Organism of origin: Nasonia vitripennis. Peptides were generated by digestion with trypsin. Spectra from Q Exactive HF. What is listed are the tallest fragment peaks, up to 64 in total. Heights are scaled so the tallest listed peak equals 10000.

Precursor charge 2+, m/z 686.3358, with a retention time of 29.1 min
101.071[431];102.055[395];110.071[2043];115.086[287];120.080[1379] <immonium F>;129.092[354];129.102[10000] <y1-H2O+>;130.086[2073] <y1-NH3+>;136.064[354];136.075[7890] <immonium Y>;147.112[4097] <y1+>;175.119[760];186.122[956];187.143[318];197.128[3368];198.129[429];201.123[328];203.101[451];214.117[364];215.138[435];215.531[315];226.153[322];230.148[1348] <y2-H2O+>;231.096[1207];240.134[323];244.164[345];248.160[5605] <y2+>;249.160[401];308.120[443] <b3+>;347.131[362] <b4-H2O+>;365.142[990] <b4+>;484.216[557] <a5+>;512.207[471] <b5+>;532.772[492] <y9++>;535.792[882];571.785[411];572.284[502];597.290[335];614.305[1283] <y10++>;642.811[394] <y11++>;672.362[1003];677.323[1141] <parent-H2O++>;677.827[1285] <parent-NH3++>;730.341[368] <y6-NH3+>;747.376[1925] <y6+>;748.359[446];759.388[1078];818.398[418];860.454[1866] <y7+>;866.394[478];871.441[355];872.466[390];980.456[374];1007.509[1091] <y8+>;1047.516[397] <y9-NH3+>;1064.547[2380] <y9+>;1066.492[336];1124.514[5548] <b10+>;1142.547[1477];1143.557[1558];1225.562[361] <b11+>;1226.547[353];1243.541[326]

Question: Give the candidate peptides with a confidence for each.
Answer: SGYGFINRNDTK, high, 99%

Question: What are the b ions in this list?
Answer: b3, b4, b5, b10 and b11.

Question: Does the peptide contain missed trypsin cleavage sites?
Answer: 1 (after R8).

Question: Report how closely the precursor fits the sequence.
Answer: Referenced to the computed m/z of 686.3362, the error is -0.6 ppm.

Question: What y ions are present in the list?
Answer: y1, y2, y6, y7, y8, y9, y10 and y11.